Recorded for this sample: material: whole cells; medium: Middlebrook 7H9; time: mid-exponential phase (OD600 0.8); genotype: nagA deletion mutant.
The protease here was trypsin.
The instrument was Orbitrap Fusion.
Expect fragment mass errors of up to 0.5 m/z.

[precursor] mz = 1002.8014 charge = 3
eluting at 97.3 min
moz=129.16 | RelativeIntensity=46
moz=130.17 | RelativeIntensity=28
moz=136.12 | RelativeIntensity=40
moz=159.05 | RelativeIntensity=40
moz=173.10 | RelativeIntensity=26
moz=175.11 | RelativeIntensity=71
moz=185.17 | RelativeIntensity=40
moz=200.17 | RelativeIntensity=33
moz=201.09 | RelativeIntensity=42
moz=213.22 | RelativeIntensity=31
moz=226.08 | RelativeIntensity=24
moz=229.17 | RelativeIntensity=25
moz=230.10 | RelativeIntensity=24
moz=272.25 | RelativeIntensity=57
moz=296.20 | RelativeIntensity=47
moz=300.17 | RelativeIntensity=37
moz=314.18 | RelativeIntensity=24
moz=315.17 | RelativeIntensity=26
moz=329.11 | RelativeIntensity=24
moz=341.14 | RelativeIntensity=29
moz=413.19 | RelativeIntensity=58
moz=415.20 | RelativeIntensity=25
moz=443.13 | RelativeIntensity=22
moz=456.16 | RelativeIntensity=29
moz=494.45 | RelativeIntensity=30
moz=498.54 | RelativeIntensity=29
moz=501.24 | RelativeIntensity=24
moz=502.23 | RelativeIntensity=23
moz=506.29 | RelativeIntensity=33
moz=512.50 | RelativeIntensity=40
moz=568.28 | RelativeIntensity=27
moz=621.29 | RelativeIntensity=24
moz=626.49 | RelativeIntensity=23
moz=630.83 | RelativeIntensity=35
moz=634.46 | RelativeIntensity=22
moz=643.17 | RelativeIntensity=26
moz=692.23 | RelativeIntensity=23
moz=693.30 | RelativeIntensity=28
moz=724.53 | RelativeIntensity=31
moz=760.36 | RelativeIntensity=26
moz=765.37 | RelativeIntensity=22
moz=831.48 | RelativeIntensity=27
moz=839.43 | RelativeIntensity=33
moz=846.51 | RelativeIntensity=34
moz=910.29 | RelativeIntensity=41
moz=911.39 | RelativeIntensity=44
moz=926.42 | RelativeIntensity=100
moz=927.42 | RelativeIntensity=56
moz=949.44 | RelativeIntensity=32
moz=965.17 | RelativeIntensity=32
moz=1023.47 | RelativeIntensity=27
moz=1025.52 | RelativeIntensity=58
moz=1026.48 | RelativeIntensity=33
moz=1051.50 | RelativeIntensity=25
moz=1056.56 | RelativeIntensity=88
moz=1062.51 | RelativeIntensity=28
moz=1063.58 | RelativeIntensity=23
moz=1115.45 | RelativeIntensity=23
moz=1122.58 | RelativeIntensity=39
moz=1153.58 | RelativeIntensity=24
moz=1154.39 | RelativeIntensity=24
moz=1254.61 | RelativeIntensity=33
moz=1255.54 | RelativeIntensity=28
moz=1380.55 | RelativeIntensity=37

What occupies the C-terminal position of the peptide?
Residue: arginine (R).

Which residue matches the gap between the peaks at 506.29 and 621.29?
Subtraction gives 115.00, which matches the residue mass of aspartate (D) (115.03).

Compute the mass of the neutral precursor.
The neutral mass is 3005.382 Da, from (m/z − 1.00728) × 3.

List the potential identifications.
- GNDRPALWIVEEDGAETQVSFADMAER [very strong]

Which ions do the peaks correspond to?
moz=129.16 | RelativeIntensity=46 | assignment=?
moz=130.17 | RelativeIntensity=28 | assignment=?
moz=136.12 | RelativeIntensity=40 | assignment=?
moz=159.05 | RelativeIntensity=40 | assignment=W immonium
moz=173.10 | RelativeIntensity=26 | assignment=?
moz=175.11 | RelativeIntensity=71 | assignment=y1
moz=185.17 | RelativeIntensity=40 | assignment=?
moz=200.17 | RelativeIntensity=33 | assignment=?
moz=201.09 | RelativeIntensity=42 | assignment=?
moz=213.22 | RelativeIntensity=31 | assignment=?
moz=226.08 | RelativeIntensity=24 | assignment=?
moz=229.17 | RelativeIntensity=25 | assignment=?
moz=230.10 | RelativeIntensity=24 | assignment=?
moz=272.25 | RelativeIntensity=57 | assignment=?
moz=296.20 | RelativeIntensity=47 | assignment=?
moz=300.17 | RelativeIntensity=37 | assignment=?
moz=314.18 | RelativeIntensity=24 | assignment=?
moz=315.17 | RelativeIntensity=26 | assignment=?
moz=329.11 | RelativeIntensity=24 | assignment=?
moz=341.14 | RelativeIntensity=29 | assignment=?
moz=413.19 | RelativeIntensity=58 | assignment=?
moz=415.20 | RelativeIntensity=25 | assignment=a4
moz=443.13 | RelativeIntensity=22 | assignment=b4
moz=456.16 | RelativeIntensity=29 | assignment=?
moz=494.45 | RelativeIntensity=30 | assignment=?
moz=498.54 | RelativeIntensity=29 | assignment=?
moz=501.24 | RelativeIntensity=24 | assignment=?
moz=502.23 | RelativeIntensity=23 | assignment=?
moz=506.29 | RelativeIntensity=33 | assignment=y4
moz=512.50 | RelativeIntensity=40 | assignment=b9²⁺
moz=568.28 | RelativeIntensity=27 | assignment=?
moz=621.29 | RelativeIntensity=24 | assignment=y5
moz=626.49 | RelativeIntensity=23 | assignment=b11²⁺
moz=630.83 | RelativeIntensity=35 | assignment=?
moz=634.46 | RelativeIntensity=22 | assignment=?
moz=643.17 | RelativeIntensity=26 | assignment=?
moz=692.23 | RelativeIntensity=23 | assignment=y6
moz=693.30 | RelativeIntensity=28 | assignment=?
moz=724.53 | RelativeIntensity=31 | assignment=?
moz=760.36 | RelativeIntensity=26 | assignment=?
moz=765.37 | RelativeIntensity=22 | assignment=?
moz=831.48 | RelativeIntensity=27 | assignment=?
moz=839.43 | RelativeIntensity=33 | assignment=y7
moz=846.51 | RelativeIntensity=34 | assignment=?
moz=910.29 | RelativeIntensity=41 | assignment=?
moz=911.39 | RelativeIntensity=44 | assignment=?
moz=926.42 | RelativeIntensity=100 | assignment=y8
moz=927.42 | RelativeIntensity=56 | assignment=?
moz=949.44 | RelativeIntensity=32 | assignment=?
moz=965.17 | RelativeIntensity=32 | assignment=?
moz=1023.47 | RelativeIntensity=27 | assignment=b9
moz=1025.52 | RelativeIntensity=58 | assignment=y9
moz=1026.48 | RelativeIntensity=33 | assignment=y9 M+1
moz=1051.50 | RelativeIntensity=25 | assignment=?
moz=1056.56 | RelativeIntensity=88 | assignment=?
moz=1062.51 | RelativeIntensity=28 | assignment=?
moz=1063.58 | RelativeIntensity=23 | assignment=?
moz=1115.45 | RelativeIntensity=23 | assignment=?
moz=1122.58 | RelativeIntensity=39 | assignment=b10
moz=1153.58 | RelativeIntensity=24 | assignment=y10
moz=1154.39 | RelativeIntensity=24 | assignment=?
moz=1254.61 | RelativeIntensity=33 | assignment=y11
moz=1255.54 | RelativeIntensity=28 | assignment=y11 M+1
moz=1380.55 | RelativeIntensity=37 | assignment=b12

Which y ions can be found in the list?
y1, y4, y5, y6, y7, y8, y9, y10 and y11.

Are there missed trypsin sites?
The peptide contains none.

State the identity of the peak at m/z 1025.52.
The peak at m/z 1025.52 is y9: the last 9 residues (VSFADMAER), charge 1+.

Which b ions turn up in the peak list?
b4, b9, b10, b11 and b12.